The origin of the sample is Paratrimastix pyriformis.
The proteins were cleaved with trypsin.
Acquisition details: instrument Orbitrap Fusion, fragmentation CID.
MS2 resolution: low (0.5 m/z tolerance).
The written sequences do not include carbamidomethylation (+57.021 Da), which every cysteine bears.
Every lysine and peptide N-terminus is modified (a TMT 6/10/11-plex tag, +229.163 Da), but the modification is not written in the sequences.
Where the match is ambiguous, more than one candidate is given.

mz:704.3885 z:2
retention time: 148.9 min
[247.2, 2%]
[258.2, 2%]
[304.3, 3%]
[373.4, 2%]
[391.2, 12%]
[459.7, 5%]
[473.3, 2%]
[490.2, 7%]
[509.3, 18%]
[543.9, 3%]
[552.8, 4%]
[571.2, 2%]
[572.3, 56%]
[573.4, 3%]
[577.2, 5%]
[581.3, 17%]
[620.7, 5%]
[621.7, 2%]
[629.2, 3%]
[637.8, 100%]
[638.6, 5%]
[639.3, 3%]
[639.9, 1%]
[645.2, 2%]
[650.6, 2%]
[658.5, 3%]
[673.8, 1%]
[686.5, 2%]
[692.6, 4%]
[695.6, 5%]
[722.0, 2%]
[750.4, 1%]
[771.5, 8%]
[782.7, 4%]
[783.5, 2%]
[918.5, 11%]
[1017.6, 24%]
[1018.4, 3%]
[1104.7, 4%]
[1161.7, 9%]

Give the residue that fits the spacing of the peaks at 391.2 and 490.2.
The gap amounts to 99.0; the matching residue is valine (V) at residue mass 99.1.

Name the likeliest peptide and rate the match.
- SGVANLFVSGLD [99%]

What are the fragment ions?
| m/z | ion |
|---|---|
| 247.2 | y2 |
| 304.3 | y3 |
| 391.2 | y4 |
| 490.2 | y5 |
| 473.3 | b3 |
| 658.5 | b5 |
| 771.5 | b6 |
| 1017.6 | b8 |
| 1104.7 | b9 |
| 1161.7 | b10 |
| 918.5 | b7 or y9-NH3 |
| 695.6 | p-H2O 2+ |

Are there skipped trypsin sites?
The peptide contains none.

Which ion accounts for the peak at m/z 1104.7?
m/z: 1104.7 | Ion: b9 | Description: the first 9 residues (SGVANLFVS), charge 1+

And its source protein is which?
Polyadenylate-binding protein (PAPYR_3454, A0ABQ8UML7), residues 622 to 633.

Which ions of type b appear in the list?
b3, b5, b6, b8, b9 and b10.